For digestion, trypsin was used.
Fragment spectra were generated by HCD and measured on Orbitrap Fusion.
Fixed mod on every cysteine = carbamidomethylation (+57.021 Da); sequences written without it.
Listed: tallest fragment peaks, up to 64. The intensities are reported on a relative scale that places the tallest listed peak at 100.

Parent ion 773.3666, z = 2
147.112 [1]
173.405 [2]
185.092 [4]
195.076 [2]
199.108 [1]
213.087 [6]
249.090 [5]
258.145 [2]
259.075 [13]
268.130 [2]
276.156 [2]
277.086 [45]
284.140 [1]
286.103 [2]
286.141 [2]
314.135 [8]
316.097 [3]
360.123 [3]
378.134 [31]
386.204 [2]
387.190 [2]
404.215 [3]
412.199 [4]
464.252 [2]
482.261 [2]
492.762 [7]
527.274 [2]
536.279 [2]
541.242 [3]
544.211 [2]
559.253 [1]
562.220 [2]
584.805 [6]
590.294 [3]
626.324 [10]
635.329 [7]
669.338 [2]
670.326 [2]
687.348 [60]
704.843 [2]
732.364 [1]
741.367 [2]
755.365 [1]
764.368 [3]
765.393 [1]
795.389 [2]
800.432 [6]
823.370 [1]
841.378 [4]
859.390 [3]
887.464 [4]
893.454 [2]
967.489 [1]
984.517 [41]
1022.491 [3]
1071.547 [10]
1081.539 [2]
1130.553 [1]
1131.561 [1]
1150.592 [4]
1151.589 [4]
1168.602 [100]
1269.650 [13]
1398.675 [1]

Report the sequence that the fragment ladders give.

At charge 2+, a precursor m/z of 773.3666 gives a neutral mass of 1544.719 Da.

Beginning at water plus a proton (19.018), read the y ions from the C-terminus:
y1 147.112: +128.094 = K
y2 276.156: +129.044 = E
y3 404.215: +128.059 = Q
y4 590.294: +186.079 = W
y5 687.348: +97.054 = P
y6 800.432: +113.084 = L/I
y7 887.464: +87.032 = S
y8 984.517: +97.053 = P
y9 1071.547: +87.030 = S
y10 1168.602: +97.055 = P
y11 1269.650: +101.048 = T
What is left from the last y ion to MH+: 276.08 = a mass that would fit E + M(+15.99)

Here is the b series, read from the N-terminus and starting from a proton (1.007):
b2 277.086: +276.079 = a mass that would fit E + M(+15.99)
b3 378.134: +101.048 = T
b5 562.220: +184.086 = a mass that would fit P + S
b ion 859.390: +297.170 = a gap of unknown composition

Reading, N- to C-terminus: [276.079 Da]TPSPSLPWQEK (unresolved stretches are given as masses). Read L as L or I.

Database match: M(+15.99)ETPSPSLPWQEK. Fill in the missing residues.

- M(+15.99)E: calculated 276.078, observed 276.079
The whole peptide comes to 1544.718 Da, against 1544.719 measured.

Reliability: confident, 99%
What each peak is: [(147.112, "y1"), (185.092, "internal-PS"), (199.108, "internal-TP"), (213.087, "b2-64"), (249.090, "a2"), (258.145, "y2-18"), (259.075, "b2-18"), (268.130, "internal-TPS-18"), (276.156, "y2"), (277.086, "b2"), (284.140, "internal-PW"), (286.141, "internal-TPS"), (314.135, "b3-64"), (360.123, "b3-18"), (378.134, "b3"), (386.204, "y3-18"), (387.190, "y3-17"), (404.215, "y3"), (412.199, "internal-PWQ"), (482.261, "internal-PSPSL"), (492.762, "y8^2+"), (527.274, "y9-18^2+"), (536.279, "y9^2+"), (541.242, "internal-PWQE"), (544.211, "b5-18"), (562.220, "b5"), (584.805, "y10^2+"), (590.294, "y4"), (626.324, "y11-18^2+"), (635.329, "y11^2+"), (669.338, "y5-18"), (670.326, "y5-17"), (687.348, "y5"), (741.367, "prec-64^2+"), (764.368, "prec-18^2+"), (795.389, "b8-64"), (800.432, "y6"), (841.378, "b8-18"), (859.390, "b8"), (887.464, "y7"), (967.489, "y8-17"), (984.517, "y8"), (1071.547, "y9"), (1150.592, "y10-18"), (1151.589, "y10-18 isotope"), (1168.602, "y10"), (1269.650, "y11")]